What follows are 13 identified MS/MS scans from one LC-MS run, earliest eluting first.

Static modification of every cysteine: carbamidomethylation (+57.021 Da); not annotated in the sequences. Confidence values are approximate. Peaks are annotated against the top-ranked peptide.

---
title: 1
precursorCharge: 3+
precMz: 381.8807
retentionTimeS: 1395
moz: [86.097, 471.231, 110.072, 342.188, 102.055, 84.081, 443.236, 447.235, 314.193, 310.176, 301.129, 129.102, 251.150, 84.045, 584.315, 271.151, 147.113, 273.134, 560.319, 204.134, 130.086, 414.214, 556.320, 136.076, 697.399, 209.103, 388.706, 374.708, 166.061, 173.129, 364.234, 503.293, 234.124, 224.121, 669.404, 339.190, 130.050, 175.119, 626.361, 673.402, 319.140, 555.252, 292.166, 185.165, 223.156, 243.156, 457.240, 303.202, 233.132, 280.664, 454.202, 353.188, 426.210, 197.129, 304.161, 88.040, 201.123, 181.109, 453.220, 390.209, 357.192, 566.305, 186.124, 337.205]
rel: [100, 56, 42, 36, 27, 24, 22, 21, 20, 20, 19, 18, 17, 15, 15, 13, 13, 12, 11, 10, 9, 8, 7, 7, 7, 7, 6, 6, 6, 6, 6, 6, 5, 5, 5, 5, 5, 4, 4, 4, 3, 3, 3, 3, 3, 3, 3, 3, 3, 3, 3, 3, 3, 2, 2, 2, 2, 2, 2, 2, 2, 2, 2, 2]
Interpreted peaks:
m/z 147.113: y1
m/z 310.176: y2
m/z 447.235: y3
m/z 224.121: y3++
m/z 560.319: y4
m/z 280.664: y4++
m/z 673.402: y5
m/z 337.205: y5++
m/z 271.151: b3
m/z 342.188: b4
m/z 471.231: b5
m/z 584.315: b6
m/z 697.399: b7
m/z 129.102: y1-H2O
m/z 130.086: y1-NH3
m/z 292.166: y2-H2O
m/z 457.240: y8-NH3++
m/z 453.220: b5-H2O
m/z 454.202: b5-NH3
m/z 566.305: b6-H2O
m/z 243.156: a3
m/z 314.193: a4
m/z 443.236: a5
m/z 556.320: a6
m/z 669.404: a7
m/z 223.156: LH-CO internal
m/z 251.150: LH internal
m/z 273.134: HY-CO internal
m/z 301.129: HY internal
m/z 364.234: LLH internal
m/z 414.214: LHY internal
m/z 84.045: imm(E-H2O)
m/z 84.081: imm(K-NH3)
m/z 86.097: imm(L/I)
m/z 102.055: imm(E)
m/z 110.072: imm(H)
m/z 136.076: imm(Y)
Top hit: RGGAELLHYK
Match probability: 0.99
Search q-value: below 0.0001

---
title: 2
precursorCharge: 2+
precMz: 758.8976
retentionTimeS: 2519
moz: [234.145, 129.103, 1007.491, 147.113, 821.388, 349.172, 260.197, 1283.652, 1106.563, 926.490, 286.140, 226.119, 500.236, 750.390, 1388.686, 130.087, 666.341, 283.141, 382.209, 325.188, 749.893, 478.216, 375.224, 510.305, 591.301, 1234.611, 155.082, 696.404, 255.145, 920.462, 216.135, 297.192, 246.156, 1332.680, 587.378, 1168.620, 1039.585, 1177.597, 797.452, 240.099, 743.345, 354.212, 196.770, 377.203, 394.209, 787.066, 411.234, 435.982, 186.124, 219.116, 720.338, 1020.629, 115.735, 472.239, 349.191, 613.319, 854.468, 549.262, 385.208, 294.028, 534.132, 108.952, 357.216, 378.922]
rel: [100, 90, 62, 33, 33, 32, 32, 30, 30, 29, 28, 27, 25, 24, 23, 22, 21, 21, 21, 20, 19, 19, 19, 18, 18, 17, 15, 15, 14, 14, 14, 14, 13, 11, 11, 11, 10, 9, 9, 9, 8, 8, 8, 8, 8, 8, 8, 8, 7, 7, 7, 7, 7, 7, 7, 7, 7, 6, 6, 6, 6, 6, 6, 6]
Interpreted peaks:
m/z 147.113: y1
m/z 234.145: y2
m/z 349.172: y3
m/z 478.216: y4
m/z 591.301: y5
m/z 720.338: y6
m/z 821.388: y7
m/z 920.462: y8
m/z 1007.491: y9
m/z 1106.563: y10
m/z 1177.597: y11
m/z 1234.611: y12
m/z 666.341: y13++
m/z 1388.686: y14
m/z 186.124: b2
m/z 411.234: b5
m/z 510.305: b6
m/z 696.404: b8
m/z 797.452: b9
m/z 926.490: b10
m/z 1039.585: b11
m/z 1168.620: b12
m/z 1283.652: b13
m/z 129.103: y1-H2O
m/z 130.087: y1-NH3
m/z 216.135: y2-H2O
m/z 394.209: b5-NH3
m/z 749.893: prec-H2O++
m/z 750.390: prec-NH3++
m/z 155.082: GP internal
m/z 226.119: PGA internal
m/z 283.141: GPGA internal
m/z 325.188: PGAV internal
m/z 357.216: AVSV internal
Top hit: KGPGAVSVTELEDSK
Match probability: 0.99
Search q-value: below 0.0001

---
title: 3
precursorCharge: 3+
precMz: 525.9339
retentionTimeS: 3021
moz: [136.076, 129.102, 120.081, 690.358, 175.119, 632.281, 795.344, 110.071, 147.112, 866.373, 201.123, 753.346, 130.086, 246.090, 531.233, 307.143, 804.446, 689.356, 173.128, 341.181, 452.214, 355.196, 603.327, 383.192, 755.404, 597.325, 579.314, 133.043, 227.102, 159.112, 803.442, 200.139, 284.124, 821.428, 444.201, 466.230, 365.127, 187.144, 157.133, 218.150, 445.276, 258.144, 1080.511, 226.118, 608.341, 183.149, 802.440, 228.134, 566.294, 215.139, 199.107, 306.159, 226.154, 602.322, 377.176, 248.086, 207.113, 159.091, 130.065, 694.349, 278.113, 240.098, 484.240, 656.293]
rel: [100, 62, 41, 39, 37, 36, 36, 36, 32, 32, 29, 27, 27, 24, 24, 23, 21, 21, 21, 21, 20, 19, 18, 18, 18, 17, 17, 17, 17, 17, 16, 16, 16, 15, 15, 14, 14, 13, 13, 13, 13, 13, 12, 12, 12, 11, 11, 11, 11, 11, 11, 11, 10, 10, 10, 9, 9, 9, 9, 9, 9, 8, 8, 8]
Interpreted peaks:
m/z 147.112: y1
m/z 307.143: y2
m/z 444.201: y3
m/z 531.233: y4
m/z 632.281: y5
m/z 795.344: y6
m/z 866.373: y7
m/z 1080.511: y9
m/z 597.325: b6
m/z 129.102: y1-H2O
m/z 130.086: y1-NH3
m/z 579.314: b6-H2O
m/z 183.149: a2
m/z 258.144: GVT internal
m/z 284.124: PEG internal
m/z 383.192: PEGV internal
m/z 484.240: PEGVT internal
m/z 110.071: imm(H)
m/z 133.043: imm(C(cam))
m/z 136.076: imm(Y)
Top hit: LPEGVTIAYTSHCK
Match probability: 0.99
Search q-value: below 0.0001

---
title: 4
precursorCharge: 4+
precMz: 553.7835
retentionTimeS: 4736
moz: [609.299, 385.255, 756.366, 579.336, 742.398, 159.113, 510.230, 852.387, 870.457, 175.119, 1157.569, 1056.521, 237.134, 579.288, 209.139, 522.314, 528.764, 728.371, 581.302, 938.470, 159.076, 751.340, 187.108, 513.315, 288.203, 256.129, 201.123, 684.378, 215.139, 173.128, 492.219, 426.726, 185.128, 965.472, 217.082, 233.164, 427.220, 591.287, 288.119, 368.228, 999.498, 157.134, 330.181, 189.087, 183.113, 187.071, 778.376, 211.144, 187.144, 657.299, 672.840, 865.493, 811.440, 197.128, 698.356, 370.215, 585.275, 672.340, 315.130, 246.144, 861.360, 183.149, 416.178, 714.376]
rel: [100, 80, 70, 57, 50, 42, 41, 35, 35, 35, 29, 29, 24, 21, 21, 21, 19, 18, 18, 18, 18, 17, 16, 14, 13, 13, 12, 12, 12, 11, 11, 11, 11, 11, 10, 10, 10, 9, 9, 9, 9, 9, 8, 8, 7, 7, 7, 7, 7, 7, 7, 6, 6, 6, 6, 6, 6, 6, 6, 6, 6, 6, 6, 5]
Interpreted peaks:
m/z 175.119: y1
m/z 288.203: y2
m/z 385.255: y3
m/z 522.314: y4
m/z 579.336: y5
m/z 742.398: y6
m/z 870.457: y7
m/z 999.498: y8
m/z 1056.521: y9
m/z 528.764: y9++
m/z 1157.569: y10
m/z 579.288: y10++
m/z 672.340: y12++
m/z 237.134: b2
m/z 510.230: b5
m/z 609.299: b6
m/z 756.366: b7
m/z 368.228: y3-NH3
m/z 427.220: y7-NH3++
m/z 492.219: b5-H2O
m/z 591.287: b6-H2O
m/z 938.470: b9-H2O
m/z 209.139: a2
m/z 581.302: a6
m/z 728.371: a7
m/z 159.076: GT internal
m/z 159.113: SV-CO internal
m/z 173.128: LS-CO internal
m/z 183.113: LS-H2O internal
m/z 183.149: PI-CO internal
m/z 187.071: GE internal
m/z 187.108: SV internal
m/z 189.087: TD-CO internal
m/z 201.123: LS internal
m/z 211.144: PI internal
m/z 217.082: TD internal
m/z 288.119: TGE internal
m/z 315.130: GEQ internal
m/z 416.178: TGEQ internal
m/z 672.840: y12++ isotope
Top hit: HVGTDVFLSVTGEQYGHPIR
Match probability: 0.99
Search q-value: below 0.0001

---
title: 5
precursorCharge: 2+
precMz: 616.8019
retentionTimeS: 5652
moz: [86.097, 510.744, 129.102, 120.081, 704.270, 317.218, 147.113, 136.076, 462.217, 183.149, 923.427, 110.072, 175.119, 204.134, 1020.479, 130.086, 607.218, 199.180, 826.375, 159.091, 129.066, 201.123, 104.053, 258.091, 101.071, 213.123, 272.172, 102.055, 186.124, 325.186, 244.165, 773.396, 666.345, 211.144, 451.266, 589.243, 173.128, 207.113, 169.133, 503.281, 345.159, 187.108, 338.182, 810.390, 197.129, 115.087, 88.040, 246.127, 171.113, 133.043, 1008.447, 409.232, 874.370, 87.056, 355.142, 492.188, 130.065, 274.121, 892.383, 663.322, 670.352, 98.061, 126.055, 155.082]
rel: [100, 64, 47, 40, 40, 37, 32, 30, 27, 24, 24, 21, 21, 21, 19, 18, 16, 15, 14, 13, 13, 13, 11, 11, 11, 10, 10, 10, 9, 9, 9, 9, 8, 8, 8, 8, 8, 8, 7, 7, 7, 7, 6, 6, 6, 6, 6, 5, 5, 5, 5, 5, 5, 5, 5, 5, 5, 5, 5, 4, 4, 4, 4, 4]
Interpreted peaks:
m/z 147.113: y1
m/z 204.134: y2
m/z 317.218: y3
m/z 503.281: y5
m/z 666.345: y6
m/z 826.375: y7
m/z 923.427: y8
m/z 462.217: y8++
m/z 1020.479: y9
m/z 510.744: y9++
m/z 213.123: b2
m/z 129.102: y1-H2O
m/z 130.086: y1-NH3
m/z 186.124: y2-H2O
m/z 187.108: y2-NH3
m/z 169.133: VP-CO internal
m/z 171.113: LG internal
m/z 197.129: VP internal
m/z 258.091: PC internal
m/z 355.142: PPC internal
m/z 492.188: PCYA internal
m/z 589.243: PPCYA internal
m/z 607.218: PCYAD internal
m/z 704.270: PPCYAD internal
m/z 86.097: imm(L/I)
m/z 88.040: imm(D)
m/z 133.043: imm(C(cam))
m/z 136.076: imm(Y)
Top hit: [+42.0106]-AVPPCYADLGK
Match probability: 0.99
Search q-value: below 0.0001

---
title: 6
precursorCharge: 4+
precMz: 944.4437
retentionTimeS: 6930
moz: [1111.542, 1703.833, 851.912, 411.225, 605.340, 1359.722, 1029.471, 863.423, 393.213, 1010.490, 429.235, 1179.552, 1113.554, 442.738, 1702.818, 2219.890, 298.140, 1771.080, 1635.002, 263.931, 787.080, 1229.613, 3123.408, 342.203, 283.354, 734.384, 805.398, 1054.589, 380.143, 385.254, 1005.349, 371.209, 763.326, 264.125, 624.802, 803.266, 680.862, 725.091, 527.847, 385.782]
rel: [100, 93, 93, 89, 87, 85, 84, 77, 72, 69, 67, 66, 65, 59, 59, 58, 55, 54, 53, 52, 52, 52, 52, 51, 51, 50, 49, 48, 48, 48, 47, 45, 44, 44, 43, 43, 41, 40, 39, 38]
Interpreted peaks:
m/z 605.340: y5
m/z 734.384: y6
m/z 863.423: y7
m/z 1010.490: y8
m/z 1111.542: y9
m/z 624.802: y10++
m/z 1702.818: y14
m/z 851.912: y14++
m/z 342.203: b3
m/z 429.235: b4
m/z 411.225: b4-H2O
m/z 298.140: EPA internal
m/z 1703.833: y14 isotope
Top hit: EVLSVEMTSTNVEWLHGCPPPYHTFEEPAYVR
Match probability: 0.90
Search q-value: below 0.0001

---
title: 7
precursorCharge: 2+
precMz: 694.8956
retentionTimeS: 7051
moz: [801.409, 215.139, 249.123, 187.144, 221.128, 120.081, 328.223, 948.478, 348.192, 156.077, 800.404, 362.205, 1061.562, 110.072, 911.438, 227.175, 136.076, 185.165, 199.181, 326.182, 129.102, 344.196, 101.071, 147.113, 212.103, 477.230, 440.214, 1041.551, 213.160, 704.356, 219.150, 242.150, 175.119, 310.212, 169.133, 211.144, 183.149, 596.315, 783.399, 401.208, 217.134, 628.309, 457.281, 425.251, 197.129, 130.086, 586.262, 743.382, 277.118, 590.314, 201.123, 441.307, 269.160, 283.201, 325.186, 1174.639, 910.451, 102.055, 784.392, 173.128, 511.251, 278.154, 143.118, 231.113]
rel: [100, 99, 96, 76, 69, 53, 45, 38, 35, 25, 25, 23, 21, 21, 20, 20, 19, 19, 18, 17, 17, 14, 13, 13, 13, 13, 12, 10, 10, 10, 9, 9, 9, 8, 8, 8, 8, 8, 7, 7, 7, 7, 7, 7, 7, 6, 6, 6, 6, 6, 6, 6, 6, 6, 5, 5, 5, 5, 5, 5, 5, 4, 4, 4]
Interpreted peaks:
m/z 147.113: y1
m/z 362.205: y4
m/z 477.230: y5
m/z 590.314: y6
m/z 704.356: y7
m/z 801.409: y8
m/z 401.208: y8++
m/z 948.478: y9
m/z 1061.562: y10
m/z 1174.639: y11
m/z 215.139: b2
m/z 328.223: b3
m/z 441.307: b4
m/z 129.102: y1-H2O
m/z 130.086: y1-NH3
m/z 344.196: y4-H2O
m/z 783.399: y8-H2O
m/z 197.129: b2-H2O
m/z 310.212: b3-H2O
m/z 187.144: a2
m/z 199.181: LI-CO internal
m/z 212.103: PN internal
m/z 227.175: LI internal
m/z 325.186: PNI internal
m/z 440.214: PNID internal
m/z 511.251: PNIDA internal
m/z 120.081: imm(F)
Top hit: TLILFPNIDAGSK
Match probability: 0.99
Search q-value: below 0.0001

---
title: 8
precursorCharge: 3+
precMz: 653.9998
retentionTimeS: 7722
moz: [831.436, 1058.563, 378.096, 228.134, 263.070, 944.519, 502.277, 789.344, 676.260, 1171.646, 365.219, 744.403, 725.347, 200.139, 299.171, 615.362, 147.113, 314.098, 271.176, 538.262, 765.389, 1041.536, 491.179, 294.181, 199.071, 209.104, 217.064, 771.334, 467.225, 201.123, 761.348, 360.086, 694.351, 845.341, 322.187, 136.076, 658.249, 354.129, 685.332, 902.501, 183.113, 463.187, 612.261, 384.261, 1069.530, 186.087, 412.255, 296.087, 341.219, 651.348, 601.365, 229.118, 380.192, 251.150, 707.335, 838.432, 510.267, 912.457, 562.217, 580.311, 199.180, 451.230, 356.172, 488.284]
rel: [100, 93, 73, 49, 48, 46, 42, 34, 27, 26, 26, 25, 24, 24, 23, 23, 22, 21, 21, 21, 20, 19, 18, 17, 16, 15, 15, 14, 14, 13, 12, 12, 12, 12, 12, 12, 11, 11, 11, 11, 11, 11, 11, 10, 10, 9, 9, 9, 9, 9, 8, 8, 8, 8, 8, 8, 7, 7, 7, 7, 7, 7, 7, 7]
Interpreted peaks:
m/z 147.113: y1
m/z 294.181: y2
m/z 365.219: y3
m/z 183.113: y3++
m/z 502.277: y4
m/z 615.362: y5
m/z 744.403: y6
m/z 831.436: y7
m/z 944.519: y8
m/z 1058.563: y9
m/z 1171.646: y10
m/z 263.070: b2
m/z 378.096: b3
m/z 491.179: b4
m/z 562.217: b5
m/z 676.260: b7
m/z 789.344: b8
m/z 1041.536: y9-NH3
m/z 199.071: b2-CH4SO
m/z 314.098: b3-CH4SO
m/z 360.086: b3-H2O
m/z 612.261: b7-CH4SO
m/z 658.249: b7-H2O
m/z 725.347: b8-CH4SO
m/z 771.334: b8-H2O
m/z 838.432: b9-CH4SO
m/z 463.187: a4
m/z 761.348: a8
m/z 186.087: AGG internal
m/z 200.139: IN-CO internal
m/z 201.123: LS internal
m/z 209.104: HA internal
m/z 228.134: IN internal
m/z 229.118: DL internal
m/z 251.150: LH internal
m/z 299.171: LAGG internal
m/z 322.187: LHA internal
m/z 341.219: LIN internal
m/z 356.172: HAF internal
m/z 380.192: ELH internal
m/z 451.230: ELHA internal
m/z 467.225: SELH internal
Top hit: M[+15.9949]DDLAGGLINLSELHAFK
Match probability: 0.99
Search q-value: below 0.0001

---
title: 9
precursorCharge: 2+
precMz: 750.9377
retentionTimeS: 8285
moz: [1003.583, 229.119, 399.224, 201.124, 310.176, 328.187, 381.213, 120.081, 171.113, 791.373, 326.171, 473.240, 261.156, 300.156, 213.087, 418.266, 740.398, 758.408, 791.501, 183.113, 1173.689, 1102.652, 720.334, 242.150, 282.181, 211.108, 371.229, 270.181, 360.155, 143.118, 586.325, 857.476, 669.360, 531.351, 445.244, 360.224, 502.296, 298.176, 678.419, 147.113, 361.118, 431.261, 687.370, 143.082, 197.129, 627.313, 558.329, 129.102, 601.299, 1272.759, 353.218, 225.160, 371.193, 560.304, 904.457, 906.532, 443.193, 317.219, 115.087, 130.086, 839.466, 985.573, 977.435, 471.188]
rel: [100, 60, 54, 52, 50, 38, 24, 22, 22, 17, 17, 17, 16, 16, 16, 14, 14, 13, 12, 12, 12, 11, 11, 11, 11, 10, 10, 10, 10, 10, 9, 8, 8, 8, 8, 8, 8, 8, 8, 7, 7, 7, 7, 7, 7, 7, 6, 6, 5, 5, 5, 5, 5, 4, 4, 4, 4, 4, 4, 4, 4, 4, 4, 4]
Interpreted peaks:
m/z 147.113: y1
m/z 317.219: y3
m/z 418.266: y4
m/z 531.351: y5
m/z 678.419: y6
m/z 791.501: y7
m/z 906.532: y8
m/z 1003.583: y9
m/z 502.296: y9++
m/z 1102.652: y10
m/z 1173.689: y11
m/z 1272.759: y12
m/z 229.119: b2
m/z 328.187: b3
m/z 399.224: b4
m/z 129.102: y1-H2O
m/z 130.086: y1-NH3
m/z 985.573: y9-H2O
m/z 211.108: b2-H2O
m/z 310.176: b3-H2O
m/z 381.213: b4-H2O
m/z 201.124: a2
m/z 371.229: a4
m/z 143.118: VA-CO internal
m/z 171.113: VA internal
m/z 197.129: VP internal
m/z 213.087: PD internal
m/z 270.181: VVA internal
m/z 326.171: PDL internal
m/z 473.240: PDLF internal
m/z 586.325: PDLFL internal
m/z 687.370: PDLFLT internal
m/z 120.081: imm(F)
Top hit: EVVAVPDLFLTAVK
Match probability: 0.99
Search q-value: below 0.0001

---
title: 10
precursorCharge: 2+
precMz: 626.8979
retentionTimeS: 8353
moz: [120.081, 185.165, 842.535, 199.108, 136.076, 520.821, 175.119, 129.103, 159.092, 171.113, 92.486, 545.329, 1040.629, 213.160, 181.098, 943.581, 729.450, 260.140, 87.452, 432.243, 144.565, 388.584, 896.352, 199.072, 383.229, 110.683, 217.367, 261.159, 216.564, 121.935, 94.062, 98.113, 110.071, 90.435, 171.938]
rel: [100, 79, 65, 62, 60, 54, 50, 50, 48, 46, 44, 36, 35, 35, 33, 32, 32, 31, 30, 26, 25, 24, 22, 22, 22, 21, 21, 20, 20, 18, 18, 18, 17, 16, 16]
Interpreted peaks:
m/z 432.243: y4
m/z 545.329: y5
m/z 729.450: y7
m/z 842.535: y8
m/z 943.581: y9
m/z 1040.629: y10
m/z 520.821: y10++
m/z 213.160: b2
m/z 129.103: y1-H2O
m/z 185.165: a2
m/z 383.229: PTLA internal
Top hit: VIPTLALLLDGK
Match probability: 0.99
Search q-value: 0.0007

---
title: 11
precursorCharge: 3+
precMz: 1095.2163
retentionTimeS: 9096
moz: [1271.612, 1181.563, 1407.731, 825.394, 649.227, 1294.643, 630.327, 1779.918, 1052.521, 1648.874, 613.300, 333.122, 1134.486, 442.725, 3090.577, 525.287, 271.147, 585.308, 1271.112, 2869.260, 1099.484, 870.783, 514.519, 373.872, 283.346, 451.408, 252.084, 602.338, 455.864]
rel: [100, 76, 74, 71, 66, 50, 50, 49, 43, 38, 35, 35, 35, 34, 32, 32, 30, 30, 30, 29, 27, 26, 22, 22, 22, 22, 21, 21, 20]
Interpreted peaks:
m/z 525.287: y4
m/z 825.394: y7
m/z 1052.521: y9
m/z 1181.563: y10
m/z 1294.643: y11
m/z 1407.731: y12
m/z 1648.874: y14
m/z 1779.918: y15
m/z 1271.112: y21++
m/z 630.327: b6
m/z 613.300: b6-NH3
m/z 333.122: MSN internal
m/z 649.227: PFCDE internal
Top hit: ALMSNILPFCDEIMQLLLENLGNENVHR
Match probability: 0.90
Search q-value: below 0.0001

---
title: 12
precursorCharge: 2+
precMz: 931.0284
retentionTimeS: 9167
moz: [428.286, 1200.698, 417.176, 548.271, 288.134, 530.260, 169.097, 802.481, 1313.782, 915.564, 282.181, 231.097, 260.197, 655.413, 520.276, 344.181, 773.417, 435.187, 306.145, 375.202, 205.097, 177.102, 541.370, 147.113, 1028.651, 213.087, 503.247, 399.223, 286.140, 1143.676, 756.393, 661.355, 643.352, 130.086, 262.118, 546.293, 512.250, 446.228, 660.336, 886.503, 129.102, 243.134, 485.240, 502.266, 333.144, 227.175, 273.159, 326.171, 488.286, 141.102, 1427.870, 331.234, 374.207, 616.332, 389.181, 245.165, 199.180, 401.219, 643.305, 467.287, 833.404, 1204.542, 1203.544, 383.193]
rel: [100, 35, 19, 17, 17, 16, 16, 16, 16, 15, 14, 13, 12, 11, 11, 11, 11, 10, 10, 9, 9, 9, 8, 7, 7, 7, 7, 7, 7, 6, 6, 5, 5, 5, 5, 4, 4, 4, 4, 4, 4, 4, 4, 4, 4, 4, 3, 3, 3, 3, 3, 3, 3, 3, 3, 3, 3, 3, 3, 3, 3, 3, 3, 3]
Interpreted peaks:
m/z 147.113: y1
m/z 260.197: y2
m/z 331.234: y3
m/z 428.286: y4
m/z 541.370: y5
m/z 655.413: y6
m/z 802.481: y7
m/z 915.564: y8
m/z 1028.651: y9
m/z 1143.676: y10
m/z 1200.698: y11
m/z 1313.782: y12
m/z 205.097: b2
m/z 306.145: b3
m/z 435.187: b4
m/z 548.271: b5
m/z 661.355: b6
m/z 833.404: b8
m/z 129.102: y1-H2O
m/z 130.086: y1-NH3
m/z 288.134: b3-H2O
m/z 417.176: b4-H2O
m/z 530.260: b5-H2O
m/z 177.102: a2
m/z 520.276: a5
m/z 141.102: PA-CO internal
m/z 169.097: PA internal
m/z 199.180: LI-CO internal
m/z 213.087: TE-H2O internal
m/z 227.175: LI internal
m/z 231.097: TE internal
m/z 243.134: EL internal
m/z 262.118: FN internal
m/z 282.181: IPA internal
m/z 286.140: IGD internal
m/z 326.171: TEL-H2O internal
m/z 344.181: TEL internal
m/z 375.202: LFN internal
m/z 399.223: LIGD internal
m/z 488.286: ILFN internal
Top hit: GFTELIGDILFNIPAIK
Match probability: 0.99
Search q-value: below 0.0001

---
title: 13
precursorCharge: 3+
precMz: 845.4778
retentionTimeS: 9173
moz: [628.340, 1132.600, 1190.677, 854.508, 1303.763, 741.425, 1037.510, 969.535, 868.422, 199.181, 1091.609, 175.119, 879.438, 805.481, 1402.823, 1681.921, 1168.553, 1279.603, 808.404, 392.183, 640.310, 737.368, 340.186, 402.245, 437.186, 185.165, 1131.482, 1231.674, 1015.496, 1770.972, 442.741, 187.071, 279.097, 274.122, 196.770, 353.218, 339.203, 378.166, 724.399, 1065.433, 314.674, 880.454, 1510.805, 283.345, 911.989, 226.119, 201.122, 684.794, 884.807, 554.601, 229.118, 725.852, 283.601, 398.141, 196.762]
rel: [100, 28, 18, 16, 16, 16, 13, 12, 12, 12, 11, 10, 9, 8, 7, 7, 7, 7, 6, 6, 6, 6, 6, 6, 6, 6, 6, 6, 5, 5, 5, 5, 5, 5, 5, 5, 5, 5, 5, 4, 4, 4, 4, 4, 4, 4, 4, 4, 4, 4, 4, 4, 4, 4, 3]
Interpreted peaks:
m/z 175.119: y1
m/z 402.245: y3
m/z 628.340: y5
m/z 314.674: y5++
m/z 741.425: y6
m/z 854.508: y7
m/z 969.535: y8
m/z 1132.600: y9
m/z 1231.674: y10
m/z 353.218: b3
m/z 805.481: b7
m/z 1091.609: b11
m/z 1190.677: b12
m/z 1303.763: b13
m/z 1402.823: b14
m/z 724.399: y6-NH3
m/z 201.122: DL-CO internal
m/z 229.118: DL internal
m/z 279.097: YD internal
m/z 340.186: LPE internal
m/z 378.166: VYD internal
m/z 392.183: YDL internal
Top hit: [-17.0265]-QKLPELLTAGGVLVYDLLPELNR
Match probability: 0.99
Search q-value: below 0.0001

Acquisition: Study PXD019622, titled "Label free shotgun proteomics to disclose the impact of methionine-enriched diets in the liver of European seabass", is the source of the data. Sample organism: Dicentrarchus labrax. Experimental condition: material: liver; time: 85 days of feeding. Proteins were digested with trypsin. MS instrument: Q Exactive.